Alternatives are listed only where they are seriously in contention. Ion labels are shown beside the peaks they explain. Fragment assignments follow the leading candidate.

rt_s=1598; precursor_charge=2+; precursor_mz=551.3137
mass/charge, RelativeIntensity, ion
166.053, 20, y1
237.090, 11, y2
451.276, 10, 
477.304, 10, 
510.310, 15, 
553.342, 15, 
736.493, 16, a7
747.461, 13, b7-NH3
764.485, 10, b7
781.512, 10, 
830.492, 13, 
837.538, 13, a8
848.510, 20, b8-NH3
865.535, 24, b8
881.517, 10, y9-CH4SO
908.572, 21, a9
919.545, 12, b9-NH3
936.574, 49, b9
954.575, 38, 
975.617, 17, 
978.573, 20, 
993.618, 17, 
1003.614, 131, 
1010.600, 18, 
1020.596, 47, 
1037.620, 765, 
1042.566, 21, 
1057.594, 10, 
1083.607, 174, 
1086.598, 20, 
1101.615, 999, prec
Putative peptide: RPRIAGITAM(ox) [55%] / LRRPLQTAM(ox) [35%]
Neutral mass: 1100.613 Da

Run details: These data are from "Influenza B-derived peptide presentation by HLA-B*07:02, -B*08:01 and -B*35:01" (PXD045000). Source species: Homo sapiens. Conditions of this sample: strain: C1R.B*07:02; material: B-lymphoblastoid cells; genotype: transfected with HLA-B*07:02; treatment: uninfected; extract: HLA class I peptides immunopurified with W6/32 antibody; fraction: pool 7. No protease was used to prepare these peptides. Instrument used: Q Exactive.